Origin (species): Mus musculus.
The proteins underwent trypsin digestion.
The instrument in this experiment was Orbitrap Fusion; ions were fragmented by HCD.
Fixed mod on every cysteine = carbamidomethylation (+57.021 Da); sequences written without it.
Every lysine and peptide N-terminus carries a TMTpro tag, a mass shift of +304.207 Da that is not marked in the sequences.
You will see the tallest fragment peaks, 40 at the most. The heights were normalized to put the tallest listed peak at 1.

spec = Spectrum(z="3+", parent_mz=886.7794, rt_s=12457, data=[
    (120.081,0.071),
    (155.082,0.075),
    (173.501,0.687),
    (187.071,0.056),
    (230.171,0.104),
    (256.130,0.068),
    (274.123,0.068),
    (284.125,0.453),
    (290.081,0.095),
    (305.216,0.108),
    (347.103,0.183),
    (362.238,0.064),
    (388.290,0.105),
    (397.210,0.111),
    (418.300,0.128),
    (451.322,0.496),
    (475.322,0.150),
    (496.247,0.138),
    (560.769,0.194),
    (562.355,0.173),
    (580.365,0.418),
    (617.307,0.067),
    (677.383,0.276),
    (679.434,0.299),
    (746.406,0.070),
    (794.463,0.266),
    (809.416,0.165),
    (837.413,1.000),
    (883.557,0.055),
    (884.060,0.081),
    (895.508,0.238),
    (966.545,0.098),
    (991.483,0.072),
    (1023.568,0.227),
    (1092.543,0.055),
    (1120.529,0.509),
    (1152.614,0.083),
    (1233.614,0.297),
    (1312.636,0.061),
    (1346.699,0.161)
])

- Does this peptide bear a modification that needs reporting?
  No, there is none to report.

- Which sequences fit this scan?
  * GLSDCPGELLCEGATDVEK 0.99

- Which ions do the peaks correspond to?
  155.082 [internal PG], 187.071 [internal GE], 274.123 [internal LC], 284.125 [internal PGE], 290.081 [internal CE], 305.216 [whole tag], 347.103 [internal CEG], 362.238 [b1], 397.210 [internal PGEL], 451.322 [y1], 475.322 [b2], 562.355 [b3], 580.365 [y2], 677.383 [b4], 679.434 [y3], 794.463 [y4], 809.416 [a5], 837.413 [b5], 895.508 [y5], 966.545 [y6], 991.483 [b7], 1023.568 [y7], 1092.543 [a8], 1120.529 [b8], 1152.614 [y8], 1233.614 [b9], 1312.636 [y9], 1346.699 [b10]

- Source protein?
  Protein WWC2 (Wwc2, Q6NXJ0), residues 621 to 639.

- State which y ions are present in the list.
  y1, y2, y3, y4, y5, y6, y7, y8 and y9.

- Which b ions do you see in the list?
  b1, b2, b3, b4, b5, b7, b8, b9 and b10.